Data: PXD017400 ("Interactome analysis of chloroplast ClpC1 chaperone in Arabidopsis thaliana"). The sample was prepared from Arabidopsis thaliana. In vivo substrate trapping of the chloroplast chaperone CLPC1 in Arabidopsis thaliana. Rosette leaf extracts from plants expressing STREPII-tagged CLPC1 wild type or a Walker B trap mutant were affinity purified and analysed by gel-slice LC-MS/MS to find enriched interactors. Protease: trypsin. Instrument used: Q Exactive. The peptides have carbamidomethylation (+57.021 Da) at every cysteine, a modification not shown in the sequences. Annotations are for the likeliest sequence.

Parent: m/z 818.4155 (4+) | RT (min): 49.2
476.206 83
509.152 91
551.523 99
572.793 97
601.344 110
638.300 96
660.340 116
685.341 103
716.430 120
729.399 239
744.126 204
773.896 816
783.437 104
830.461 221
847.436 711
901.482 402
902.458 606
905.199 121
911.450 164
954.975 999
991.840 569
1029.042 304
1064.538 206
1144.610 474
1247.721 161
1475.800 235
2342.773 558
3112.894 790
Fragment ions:
601.344	y5
729.399	y6
773.896	y14++
830.461	y7
847.436	y15++
901.482	y8
902.458	b8
911.450	y16++
954.975	y17++
1144.610	b10
Possible identities:
#1 LELAQFAELEAFSQFSSDLDKATQNQLAR, 90%
PTMs: none | Formula: C144H224N38O49 | Error: +3.8 ppm | Intensity explained: 54% | From protein: ATP synthase subunit alpha, chloroplastic (atpA, P56757) | Protein positions: 385-413 | Measured neutral mass: 3269.633 Da